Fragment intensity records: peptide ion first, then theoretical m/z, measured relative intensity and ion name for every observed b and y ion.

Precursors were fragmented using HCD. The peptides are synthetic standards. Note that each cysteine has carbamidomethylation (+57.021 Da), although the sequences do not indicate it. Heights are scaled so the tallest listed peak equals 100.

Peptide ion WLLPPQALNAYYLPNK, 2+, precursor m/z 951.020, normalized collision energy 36
147.113	7	y1
261.156	19	y2
300.171	52	b2
358.208	100	y3
413.255	5	b3
471.293	15	y4
510.307	1	b4
634.356	5	y5
696.370	8	y12 2+
735.419	1	b6
744.896	22	y13 2+
797.419	6	y6
868.456	5	y7
982.499	7	y8
1095.583	4	y9
1166.620	6	y10
1294.679	2	y11
1391.732	6	y12
1488.785	6	y13

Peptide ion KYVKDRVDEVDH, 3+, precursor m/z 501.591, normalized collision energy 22
156.077	23	y1
271.104	4	y2
292.166	4	b2
370.172	2	y3
395.732	2	b6 2+
435.209	6	y7 2+
492.723	6	y8 2+
499.215	5	y4
502.780	7	b8 2+
519.329	2	b4
556.770	10	y9 2+
606.304	39	y10 2+
616.835	2	b10 2+
634.356	2	b5
674.349	49	b11 2+
687.836	100	y11 2+

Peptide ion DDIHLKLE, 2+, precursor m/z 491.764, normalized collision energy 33
148.060	79	y1
231.061	31	b2
261.145	39	y2
320.195	100	y5 2+
344.145	2	b3
361.695	4	b6 2+
376.737	54	y6 2+
389.239	48	y3
418.237	19	b7 2+
434.250	14	y7 2+
481.204	69	b4
502.324	52	y4
594.288	43	b5
639.382	63	y5
722.383	21	b6
752.466	5	y6
835.467	10	b7

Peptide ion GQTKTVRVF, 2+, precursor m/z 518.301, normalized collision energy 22
166.086	8	y1
186.087	51	b2
265.155	6	y2
287.135	34	b3
375.237	10	y6 2+
386.227	25	b7 2+
415.230	7	b4
421.256	17	y3
425.761	100	y7 2+
435.761	58	b8 2+
489.790	7	y8 2+
516.278	13	b5
520.324	33	y4
615.346	7	b6
621.372	88	y5
749.467	39	y6
771.447	3	b7
850.515	59	y7

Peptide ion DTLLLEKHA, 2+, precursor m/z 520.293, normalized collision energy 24
217.082	38	b2
227.114	27	y2
299.171	1	y5 2+
330.166	53	b3
355.209	23	y3
355.713	12	y6 2+
412.255	69	y7 2+
443.250	39	b4
462.779	41	y8 2+
475.769	52	b8 2+
484.251	39	y4
556.334	13	b5
597.336	100	y5
685.377	10	b6
710.420	78	y6
813.472	2	b7
823.504	28	y7

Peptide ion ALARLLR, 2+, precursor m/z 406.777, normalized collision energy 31
175.119	100	y1
185.128	52	b2
206.637	1	b4 2+
256.166	4	b3
263.179	1	b5 2+
279.198	3	y4 2+
288.203	11	y2
314.716	14	y5 2+
371.258	13	y6 2+
401.287	34	y3
412.267	24	b4
525.351	24	b5
557.388	2	y4
628.425	8	y5
638.435	42	b6
741.509	1	y6

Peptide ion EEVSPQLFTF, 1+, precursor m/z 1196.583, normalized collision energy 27
259.092	4	b2
267.134	4	y2
358.161	4	b3
414.202	2	y3
445.193	9	b4
527.286	4	y4
542.246	2	b5
655.345	2	y5
670.304	15	b6
752.398	100	y6
783.388	36	b7
839.430	16	y7
930.457	29	b8
938.498	1	y8
1031.504	11	b9